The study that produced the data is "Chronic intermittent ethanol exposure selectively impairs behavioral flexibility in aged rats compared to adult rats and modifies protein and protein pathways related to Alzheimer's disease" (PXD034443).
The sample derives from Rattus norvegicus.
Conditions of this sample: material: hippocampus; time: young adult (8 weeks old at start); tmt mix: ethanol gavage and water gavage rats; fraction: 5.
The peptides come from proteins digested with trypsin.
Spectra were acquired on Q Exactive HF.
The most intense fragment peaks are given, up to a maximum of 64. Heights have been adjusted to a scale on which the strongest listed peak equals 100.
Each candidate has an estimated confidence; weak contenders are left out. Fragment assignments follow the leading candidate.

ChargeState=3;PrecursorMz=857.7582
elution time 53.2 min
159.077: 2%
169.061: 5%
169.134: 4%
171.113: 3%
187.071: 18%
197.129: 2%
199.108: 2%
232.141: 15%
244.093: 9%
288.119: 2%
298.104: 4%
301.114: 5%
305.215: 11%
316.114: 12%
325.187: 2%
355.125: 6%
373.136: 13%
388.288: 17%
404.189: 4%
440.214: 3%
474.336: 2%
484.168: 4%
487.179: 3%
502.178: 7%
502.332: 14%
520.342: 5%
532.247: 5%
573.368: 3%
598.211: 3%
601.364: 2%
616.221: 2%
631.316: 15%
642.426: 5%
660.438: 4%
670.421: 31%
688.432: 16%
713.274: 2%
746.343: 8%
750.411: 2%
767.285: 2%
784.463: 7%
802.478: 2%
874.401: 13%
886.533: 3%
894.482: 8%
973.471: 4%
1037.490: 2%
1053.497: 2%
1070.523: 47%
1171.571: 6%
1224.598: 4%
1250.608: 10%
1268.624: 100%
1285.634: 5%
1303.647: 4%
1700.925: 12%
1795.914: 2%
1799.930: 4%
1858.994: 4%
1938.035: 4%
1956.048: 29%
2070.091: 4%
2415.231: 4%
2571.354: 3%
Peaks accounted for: 232.141 [y2 +GR] | 404.189 [y4 +GD] | 532.247 [y5 +Q] | 631.316 [y6 +V] | 746.343 [y7 +D] | 874.401 [y8 +Q] | 973.471 [y9 +V] | 1070.523 [y10 +P] | 1171.571 [y11 +T] | 1268.624 [y12 +P] | 1700.925 [y13 +K[+304.2071]] | 894.482 [y14^2 +S] | 1858.994 [y15 +A] | 1956.048 [y16 +P] | 2070.091 [y17 +N] | 187.071 [b2 +[+42.0106]-SG] | 316.114 [b3 +E] | 373.136 [b4 +G] | 502.178 [b5 +E] | 616.221 [b6 +N] | 713.274 [b7 +P] | 1303.647 [b10 +ASK[+304.2071]] | 1053.497 [y10-NH3] | 1250.608 [y12-H2O] | 1938.035 [y16-H2O] | 169.061 [b2-H2O] | 298.104 [b3-H2O] | 355.125 [b4-H2O] | 484.168 [b5-H2O] | 598.211 [b6-H2O] | 767.285 [b8-NH3] | 1285.634 [b10-H2O] | 159.077 [a2] | 288.119 [a3] | 169.134 [internal PV-CO] | 171.113 [internal PT-CO] | 197.129 [internal PV] | 199.108 [internal PT] | 244.093 [internal EN] | 301.114 [internal GEN] | 325.187 [internal PVQ] | 440.214 [internal PVQD] | 502.332 [internal SK[+304.2071]-H2O] | 520.342 [internal SK[+304.2071]] | 688.432 [internal PASK[+304.2071]] | 886.533 [internal PASK[+304.2071]PT] | 305.215 [tag ion]
Matches: {"[+42.0106]-SGEGENPASK[+304.2071]PTPVQDVQGDGR": "firm"}
Mods: acetylation on the N-terminus and a TMTpro tag on K10; Chemical formula: C100[13C]7H172N30[15N]2O41; Monoisotopic mass: 2570.2533 Da; Error: -0.2 ppm; Bonds covered: 18 of 21; Source protein: Platelet-activating factor acetylhydrolase IB subunit alpha1 (Pafah1b3, O35263); Species: Rattus norvegicus; Precursor neutral mass: 2570.253 Da